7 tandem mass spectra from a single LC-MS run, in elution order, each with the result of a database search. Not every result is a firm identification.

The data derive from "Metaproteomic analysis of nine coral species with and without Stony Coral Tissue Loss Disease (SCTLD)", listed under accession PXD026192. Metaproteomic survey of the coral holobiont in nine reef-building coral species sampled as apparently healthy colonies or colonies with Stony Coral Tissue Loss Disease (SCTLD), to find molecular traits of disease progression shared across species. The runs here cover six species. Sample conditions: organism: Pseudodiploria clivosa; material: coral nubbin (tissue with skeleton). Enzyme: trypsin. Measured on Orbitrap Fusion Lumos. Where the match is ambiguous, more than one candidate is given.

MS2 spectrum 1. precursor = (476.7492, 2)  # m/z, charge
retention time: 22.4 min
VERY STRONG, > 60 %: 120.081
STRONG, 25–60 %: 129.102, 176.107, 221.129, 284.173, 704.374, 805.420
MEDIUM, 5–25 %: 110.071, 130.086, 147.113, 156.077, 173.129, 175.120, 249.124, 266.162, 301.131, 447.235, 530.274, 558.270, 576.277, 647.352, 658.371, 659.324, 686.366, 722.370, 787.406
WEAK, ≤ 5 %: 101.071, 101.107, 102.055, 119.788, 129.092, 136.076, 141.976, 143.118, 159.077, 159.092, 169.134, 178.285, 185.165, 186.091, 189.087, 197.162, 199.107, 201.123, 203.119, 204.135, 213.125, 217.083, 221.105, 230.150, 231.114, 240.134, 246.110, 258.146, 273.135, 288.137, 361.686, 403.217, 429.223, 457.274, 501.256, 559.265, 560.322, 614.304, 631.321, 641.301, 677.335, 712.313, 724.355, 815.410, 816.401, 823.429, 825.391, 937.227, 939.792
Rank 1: FTGSIYHK (confidence 0.99)
Chemical formula: C45H65N11O12
Error: +2.5 ppm
Bond coverage: 7 of 7
Marked peaks: 147.113 [y1] | 284.173 [y2] | 447.235 [y3] | 560.322 [y4] | 647.352 [y5] | 704.374 [y6] | 805.420 [y7] | 403.217 [y7++] | 249.124 [b2] | 129.102 [y1-H2O] | 130.086 [y1-NH3] | 266.162 [y2-H2O] | 429.223 [y3-H2O] | 686.366 [y6-H2O] | 787.406 [y7-H2O] | 231.114 [b2-H2O] | 288.137 [b3-H2O] | 221.129 [a2] | 159.077 [int(TG)] | 173.129 [int(SI-CO)] | 201.123 [int(SI)] | 240.134 [int(GSI-H2O)] | 246.110 [int(TGS)] | 258.146 [int(GSI)] | 273.135 [int(YH-CO)] | 301.131 [int(YH)] | 101.107 [imm K] | 110.071 [imm H] | 120.081 [imm F] | 136.076 [imm Y]

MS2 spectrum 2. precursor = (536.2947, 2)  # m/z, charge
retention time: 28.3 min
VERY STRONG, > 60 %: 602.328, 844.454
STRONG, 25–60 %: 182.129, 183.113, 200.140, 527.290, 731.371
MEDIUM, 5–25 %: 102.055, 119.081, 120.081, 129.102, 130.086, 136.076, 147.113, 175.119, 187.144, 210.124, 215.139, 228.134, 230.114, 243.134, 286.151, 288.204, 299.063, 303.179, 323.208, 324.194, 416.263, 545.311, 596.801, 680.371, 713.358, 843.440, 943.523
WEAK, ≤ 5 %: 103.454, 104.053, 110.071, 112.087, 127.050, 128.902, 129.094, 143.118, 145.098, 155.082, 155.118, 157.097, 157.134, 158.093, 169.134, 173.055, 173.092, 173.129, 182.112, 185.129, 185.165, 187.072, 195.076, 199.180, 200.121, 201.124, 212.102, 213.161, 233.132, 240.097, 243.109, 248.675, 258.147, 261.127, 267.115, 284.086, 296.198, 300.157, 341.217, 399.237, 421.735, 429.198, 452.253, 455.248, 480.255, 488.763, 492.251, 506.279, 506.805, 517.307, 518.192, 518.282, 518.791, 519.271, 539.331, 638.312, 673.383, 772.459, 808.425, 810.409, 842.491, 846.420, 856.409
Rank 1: QVLEGEIQR (confidence 0.99)
Chemical formula: C45H78N14O16
Error: +2.6 ppm
Bond coverage: 8 of 8
Marked peaks: 175.119 [y1] | 303.179 [y2] | 416.263 [y3] | 545.311 [y4] | 602.328 [y5] | 731.371 [y6] | 844.454 [y7] | 943.523 [y8] | 228.134 [b2] | 341.217 [b3] | 527.290 [b5] | 158.093 [y1-NH3] | 286.151 [y2-NH3] | 399.237 [y3-NH3] | 713.358 [y6-H2O] | 210.124 [b2-H2O] | 323.208 [b3-H2O] | 324.194 [b3-NH3] | 452.253 [b4-H2O] | 638.312 [b6-H2O] | 200.140 [a2] | 185.165 [int(VL-CO)] | 187.072 [int(EG)] | 213.161 [int(VL)] | 215.139 [int(LE-CO)] | 243.134 [int(LE)] | 300.157 [int(LEG)] | 429.198 [int(LEGE)] | 102.055 [imm E] | 112.087 [imm R-NH3]

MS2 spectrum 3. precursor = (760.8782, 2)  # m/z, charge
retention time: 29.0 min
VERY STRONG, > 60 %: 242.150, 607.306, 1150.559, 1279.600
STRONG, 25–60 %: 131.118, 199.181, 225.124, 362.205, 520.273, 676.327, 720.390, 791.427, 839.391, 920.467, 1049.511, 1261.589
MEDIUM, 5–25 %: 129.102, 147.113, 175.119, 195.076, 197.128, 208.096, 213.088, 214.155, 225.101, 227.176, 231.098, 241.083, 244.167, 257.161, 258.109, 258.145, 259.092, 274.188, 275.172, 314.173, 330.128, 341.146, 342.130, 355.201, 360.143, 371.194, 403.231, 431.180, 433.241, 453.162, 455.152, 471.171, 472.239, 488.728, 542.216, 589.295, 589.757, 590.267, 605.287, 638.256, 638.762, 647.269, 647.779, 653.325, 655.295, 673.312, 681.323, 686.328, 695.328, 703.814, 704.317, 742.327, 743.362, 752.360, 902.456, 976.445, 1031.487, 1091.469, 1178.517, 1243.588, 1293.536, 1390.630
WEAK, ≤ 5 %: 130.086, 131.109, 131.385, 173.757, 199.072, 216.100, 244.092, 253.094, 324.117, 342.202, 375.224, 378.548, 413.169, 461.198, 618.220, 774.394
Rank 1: LQETEEALSSASQK (confidence 0.99)
Chemical formula: C62H105N17O27
Error: +3.5 ppm
Bond coverage: 12 of 13
Marked peaks: 147.113 [y1] | 275.172 [y2] | 362.205 [y3] | 433.241 [y4] | 520.273 [y5] | 607.306 [y6] | 720.390 [y7] | 791.427 [y8] | 920.467 [y9] | 1049.511 [y10] | 1150.559 [y11] | 1279.600 [y12] | 242.150 [b2] | 371.194 [b3] | 472.239 [b4] | 129.102 [y1-H2O] | 130.086 [y1-NH3] | 257.161 [y2-H2O] | 258.145 [y2-NH3] | 589.295 [y6-H2O] | 774.394 [y8-NH3] | 902.456 [y9-H2O] | 1261.589 [y12-H2O] | 1390.630 [y13-NH3] | 695.328 [y13-H2O++] | 225.124 [b2-NH3] | 214.155 [a2] | 752.360 [p-NH3++] | 213.088 [int(ET-H2O)] | 216.100 [int(SQ)] | 231.098 [int(ET)] | 241.083 [int(EE-H2O)] | 258.109 [int(QE)] | 259.092 [int(EE)] | 314.173 [int(EAL)] | 330.128 [int(EEA)] | 342.130 [int(ETE-H2O)] | 360.143 [int(ETE)] | 431.180 [int(TEEA)]

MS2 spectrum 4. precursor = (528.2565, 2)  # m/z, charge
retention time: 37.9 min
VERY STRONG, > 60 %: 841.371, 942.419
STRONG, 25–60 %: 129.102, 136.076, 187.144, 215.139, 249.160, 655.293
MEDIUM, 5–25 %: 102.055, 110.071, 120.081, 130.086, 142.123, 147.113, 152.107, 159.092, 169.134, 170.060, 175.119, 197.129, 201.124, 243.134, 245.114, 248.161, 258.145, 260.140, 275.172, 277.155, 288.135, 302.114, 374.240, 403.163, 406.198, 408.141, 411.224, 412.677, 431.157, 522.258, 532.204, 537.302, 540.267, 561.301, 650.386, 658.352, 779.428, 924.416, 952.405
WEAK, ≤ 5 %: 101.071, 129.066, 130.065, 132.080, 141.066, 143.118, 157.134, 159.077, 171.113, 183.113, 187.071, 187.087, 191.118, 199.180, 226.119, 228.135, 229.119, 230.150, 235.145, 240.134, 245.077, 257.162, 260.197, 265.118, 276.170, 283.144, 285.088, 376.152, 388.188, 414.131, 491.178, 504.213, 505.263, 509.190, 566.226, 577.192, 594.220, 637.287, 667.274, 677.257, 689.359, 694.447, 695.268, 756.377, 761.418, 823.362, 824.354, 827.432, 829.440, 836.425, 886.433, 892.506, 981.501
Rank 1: LTWDEYTK (confidence 0.99)
Chemical formula: C49H70N10O16
Error: +1.3 ppm
Bond coverage: 7 of 7
Marked peaks: 147.113 [y1] | 248.161 [y2] | 411.224 [y3] | 540.267 [y4] | 655.293 [y5] | 841.371 [y6] | 942.419 [y7] | 215.139 [b2] | 129.102 [y1-H2O] | 130.086 [y1-NH3] | 230.150 [y2-H2O] | 522.258 [y4-H2O] | 637.287 [y5-H2O] | 823.362 [y6-H2O] | 824.354 [y6-NH3] | 412.677 [y6-NH3++] | 924.416 [y7-H2O] | 197.129 [b2-H2O] | 187.144 [a2] | 245.077 [int(DE)] | 260.140 [int(TW-CO)] | 265.118 [int(YT)] | 288.135 [int(TW)] | 302.114 [int(WD)] | 403.163 [int(TWD)] | 408.141 [int(DEY)] | 431.157 [int(WDE)] | 509.190 [int(DEYT)] | 532.204 [int(TWDE)] | 594.220 [int(WDEY)] | 102.055 [imm E] | 136.076 [imm Y] | 159.092 [imm W]

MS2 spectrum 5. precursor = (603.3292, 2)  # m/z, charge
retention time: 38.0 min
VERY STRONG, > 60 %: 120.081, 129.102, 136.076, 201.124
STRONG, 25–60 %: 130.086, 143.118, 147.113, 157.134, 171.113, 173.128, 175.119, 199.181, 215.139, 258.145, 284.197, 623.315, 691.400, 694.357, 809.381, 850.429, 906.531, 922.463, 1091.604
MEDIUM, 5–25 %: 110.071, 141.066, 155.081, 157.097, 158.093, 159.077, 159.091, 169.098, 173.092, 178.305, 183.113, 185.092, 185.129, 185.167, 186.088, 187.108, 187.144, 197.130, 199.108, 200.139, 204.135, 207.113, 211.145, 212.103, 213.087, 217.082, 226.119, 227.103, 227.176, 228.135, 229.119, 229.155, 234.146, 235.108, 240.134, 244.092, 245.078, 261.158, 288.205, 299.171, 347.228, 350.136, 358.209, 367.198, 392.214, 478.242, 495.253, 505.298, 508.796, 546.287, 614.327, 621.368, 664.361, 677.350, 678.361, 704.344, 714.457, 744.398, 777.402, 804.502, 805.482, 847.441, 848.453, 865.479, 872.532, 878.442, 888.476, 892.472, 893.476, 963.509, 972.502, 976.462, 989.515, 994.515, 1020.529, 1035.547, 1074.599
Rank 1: VAILDAGAQYGK (confidence 0.98)
Chemical formula: C54H88N14O17
Error: -1.1 ppm
Bond coverage: 9 of 11
Marked peaks: 147.113 [y1] | 204.135 [y2] | 367.198 [y3] | 495.253 [y4] | 623.315 [y6] | 694.357 [y7] | 809.381 [y8] | 922.463 [y9] | 1035.547 [y10] | 171.113 [b2] | 284.197 [b3] | 129.102 [y1-H2O] | 130.086 [y1-NH3] | 187.108 [y2-NH3] | 143.118 [a2] | 244.092 [int(DAG)] | 136.076 [imm Y]

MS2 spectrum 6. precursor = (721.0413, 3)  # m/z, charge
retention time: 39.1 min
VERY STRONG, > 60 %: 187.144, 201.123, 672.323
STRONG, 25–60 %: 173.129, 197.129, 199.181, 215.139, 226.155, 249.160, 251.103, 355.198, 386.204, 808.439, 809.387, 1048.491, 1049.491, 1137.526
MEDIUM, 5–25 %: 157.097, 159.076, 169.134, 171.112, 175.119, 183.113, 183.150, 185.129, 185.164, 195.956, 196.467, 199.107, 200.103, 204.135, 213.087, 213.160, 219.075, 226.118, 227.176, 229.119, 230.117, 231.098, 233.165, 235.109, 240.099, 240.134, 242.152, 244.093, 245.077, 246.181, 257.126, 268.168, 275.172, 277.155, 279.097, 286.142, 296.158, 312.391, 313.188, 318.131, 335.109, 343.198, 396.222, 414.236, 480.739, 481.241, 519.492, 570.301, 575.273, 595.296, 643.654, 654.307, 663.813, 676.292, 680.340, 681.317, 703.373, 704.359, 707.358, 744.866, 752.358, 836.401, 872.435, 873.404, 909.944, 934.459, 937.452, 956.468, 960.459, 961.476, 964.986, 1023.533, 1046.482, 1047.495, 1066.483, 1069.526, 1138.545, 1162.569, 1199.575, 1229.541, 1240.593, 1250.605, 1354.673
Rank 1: no reliable match

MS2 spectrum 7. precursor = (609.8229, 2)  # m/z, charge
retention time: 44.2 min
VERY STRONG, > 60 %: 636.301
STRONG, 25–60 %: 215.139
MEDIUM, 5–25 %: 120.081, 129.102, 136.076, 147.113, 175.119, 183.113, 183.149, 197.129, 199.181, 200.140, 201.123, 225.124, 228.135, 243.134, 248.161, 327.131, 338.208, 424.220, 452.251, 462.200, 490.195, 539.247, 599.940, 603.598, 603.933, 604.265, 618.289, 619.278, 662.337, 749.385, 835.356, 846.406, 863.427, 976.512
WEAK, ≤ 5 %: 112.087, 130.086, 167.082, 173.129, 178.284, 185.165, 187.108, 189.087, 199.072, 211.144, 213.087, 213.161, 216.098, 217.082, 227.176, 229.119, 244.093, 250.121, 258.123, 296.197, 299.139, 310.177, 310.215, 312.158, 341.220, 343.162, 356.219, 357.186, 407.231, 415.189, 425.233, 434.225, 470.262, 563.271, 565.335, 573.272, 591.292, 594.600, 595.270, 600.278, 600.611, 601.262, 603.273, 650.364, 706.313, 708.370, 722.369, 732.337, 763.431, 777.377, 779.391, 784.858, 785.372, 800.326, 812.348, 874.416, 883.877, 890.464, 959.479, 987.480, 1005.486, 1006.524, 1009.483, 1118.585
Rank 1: ELLNIPDNYK (confidence 0.99)
Chemical formula: C55H87N13O18
Error: +1.7 ppm
Bond coverage: 8 of 9
Marked peaks: 147.113 [y1] | 310.177 [y2] | 424.220 [y3] | 539.247 [y4] | 636.301 [y5] | 749.385 [y6] | 863.427 [y7] | 976.512 [y8] | 243.134 [b2] | 356.219 [b3] | 470.262 [b4] | 129.102 [y1-H2O] | 130.086 [y1-NH3] | 618.289 [y5-H2O] | 619.278 [y5-NH3] | 846.406 [y7-NH3] | 959.479 [y8-NH3] | 225.124 [b2-H2O] | 338.208 [b3-H2O] | 452.251 [b4-H2O] | 565.335 [b5-H2O] | 215.139 [a2] | 183.149 [int(IP-CO)] | 199.181 [int(LL-CO)] | 200.140 [int(LN-CO)] | 211.144 [int(IP)] | 213.087 [int(PD)] | 227.176 [int(LL)] | 228.135 [int(LN)] | 327.131 [int(PDN)] | 341.220 [int(LLN)] | 490.195 [int(PDNY)] | 136.076 [imm Y]